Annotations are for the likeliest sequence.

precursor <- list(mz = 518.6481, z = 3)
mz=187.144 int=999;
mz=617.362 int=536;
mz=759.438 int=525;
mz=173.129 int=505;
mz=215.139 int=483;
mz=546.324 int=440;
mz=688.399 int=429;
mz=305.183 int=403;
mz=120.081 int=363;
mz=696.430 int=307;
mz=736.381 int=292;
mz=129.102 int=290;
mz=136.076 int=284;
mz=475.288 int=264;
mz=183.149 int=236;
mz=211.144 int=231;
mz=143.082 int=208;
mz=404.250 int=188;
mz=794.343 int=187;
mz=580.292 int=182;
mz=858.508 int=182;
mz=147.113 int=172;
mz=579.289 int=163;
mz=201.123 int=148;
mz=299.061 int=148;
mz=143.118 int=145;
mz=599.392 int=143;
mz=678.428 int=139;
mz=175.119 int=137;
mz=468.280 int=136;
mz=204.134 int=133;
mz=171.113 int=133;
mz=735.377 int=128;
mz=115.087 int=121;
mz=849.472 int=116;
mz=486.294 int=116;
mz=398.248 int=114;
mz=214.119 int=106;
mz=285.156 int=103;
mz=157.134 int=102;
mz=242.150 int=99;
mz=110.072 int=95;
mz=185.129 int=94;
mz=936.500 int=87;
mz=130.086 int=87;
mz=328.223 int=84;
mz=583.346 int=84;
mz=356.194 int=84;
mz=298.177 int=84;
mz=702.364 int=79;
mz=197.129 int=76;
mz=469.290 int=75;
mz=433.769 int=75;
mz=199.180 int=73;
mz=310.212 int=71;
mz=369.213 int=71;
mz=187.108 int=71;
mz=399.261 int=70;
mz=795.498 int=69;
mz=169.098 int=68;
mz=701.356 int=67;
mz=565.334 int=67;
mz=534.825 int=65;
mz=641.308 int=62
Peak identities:
ion	m/z
y1	147.11
y2	204.13
y3	305.18
y4	404.25
y5	475.29
y6	546.32
y7	617.36
y8	688.40
y9	759.44
y10	858.51
y12²⁺	534.83
b2	215.14
b3	328.22
b4	399.26
b5	486.29
b6	583.35
b7	696.43
b8	795.50
y1-H2O	129.10
y1-NH3	130.09
y2-NH3	187.11
b2-H2O	197.13
b3-H2O	310.21
b5-H2O	468.28
b6-H2O	565.33
a2	187.14
internal AA-CO	115.09
internal AA	143.08
internal VA-CO	143.12
internal LA-CO	157.13
internal VA	171.11
internal VT-CO	173.13
internal PL-CO	183.15
internal LA	185.13
internal VT	201.12
internal PL	211.14
internal AAA	214.12
internal VAA	242.15
internal AAAA	285.16
internal SPL	298.18
internal LASP	369.21
Proposed peptides:
  TLLASPLVAAAAAVTGK (prob. 70%)
  TILASPLVAAAAAVTGK (prob. 25%)
Neutral mass: 1552.922 Da

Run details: Species sampled: Maribacter sp. MAR_2009_72. Experimental condition: strain: MAR_2009_72 (DSM 29384); material: cells; medium: HaHa_100V with 0.3 g/L casamino acids; treatment: galactose; dose: 2 g/L; time: harvest at OD600 0.25. Proteolysis: trypsin. Instrument used: Q Exactive HF. Fragmentation used: HCD.